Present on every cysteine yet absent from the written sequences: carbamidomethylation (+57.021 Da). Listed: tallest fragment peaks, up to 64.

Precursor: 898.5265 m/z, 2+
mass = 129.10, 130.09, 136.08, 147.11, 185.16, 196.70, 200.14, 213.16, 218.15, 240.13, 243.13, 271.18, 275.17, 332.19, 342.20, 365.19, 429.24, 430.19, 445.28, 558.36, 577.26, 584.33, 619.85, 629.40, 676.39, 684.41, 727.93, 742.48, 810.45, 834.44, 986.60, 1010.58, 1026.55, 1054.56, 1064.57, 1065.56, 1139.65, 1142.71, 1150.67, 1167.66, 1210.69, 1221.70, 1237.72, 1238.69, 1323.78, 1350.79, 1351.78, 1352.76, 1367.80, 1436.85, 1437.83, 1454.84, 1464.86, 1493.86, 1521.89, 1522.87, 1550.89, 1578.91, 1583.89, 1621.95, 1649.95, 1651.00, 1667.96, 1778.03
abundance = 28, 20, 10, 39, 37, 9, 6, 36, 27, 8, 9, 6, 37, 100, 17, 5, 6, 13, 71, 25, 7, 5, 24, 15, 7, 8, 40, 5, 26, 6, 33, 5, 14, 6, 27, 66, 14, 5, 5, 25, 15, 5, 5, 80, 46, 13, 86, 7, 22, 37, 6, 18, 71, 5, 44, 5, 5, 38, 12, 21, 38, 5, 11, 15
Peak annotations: 147.11 = y1 +K; 218.15 = y2 +A; 275.17 = y3 +G; 332.19 = y4 +G; 445.28 = y5 +L; 558.36 = y6 +I; 629.40 = y7 +A; 742.48 = y8 +L; 986.60 = y10 +PF; 1142.71 = y11 +R; 1367.80 = y13 +PQ; 684.41 = y13(2+); 1454.84 = y14 +S; 727.93 = y14(2+); 1583.89 = y15 +E; 213.16 = b2 +VL; 342.20 = b3 +E; 810.45 = b7; 1054.56 = b9 +PF; 1167.66 = b10 +L; 584.33 = b10(2+); 1238.69 = b11 +A; 619.85 = b11(2+); 1351.78 = b12 +I; 676.39 = b12(2+); 1464.86 = b13 +L; 1521.89 = b14 +G; 1578.91 = b15 +G; 1649.95 = b16 +A; 129.10 = y1-18; 130.09 = y1-17; 200.14 = y2-18; 1350.79 = y13-17; 1436.85 = y14-18; 1437.83 = y14-17; 185.16 = a2; 1210.69 = a11; 1323.78 = a12; 1621.95 = a16; 243.13 = internal LE
Assignment: VLESPQRPFLAILGGAK - 0.99
Molecular formula: C83H138N22O22
Calculated mass: 1795.0356 Da
Explained intensity: 82%
Protein: Phosphoglycerate kinase (SMACR_03048, A0A8S8ZW14)
Location: 200-216
Taxon: Sordaria macrospora
Order not shown by the fragments: V1-L2, P5-Q6, P8-F9

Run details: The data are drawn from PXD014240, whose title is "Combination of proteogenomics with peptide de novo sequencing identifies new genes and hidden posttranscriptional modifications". Species: Sordaria macrospora. The sample: strain: R19027 (wild type); genotype: wild type; genome: PRJNA391581; material: mycelium; time: 7 days; medium: BMM liquid medium; method: trypsin digestion, pH 8. The proteins underwent trypsin digestion.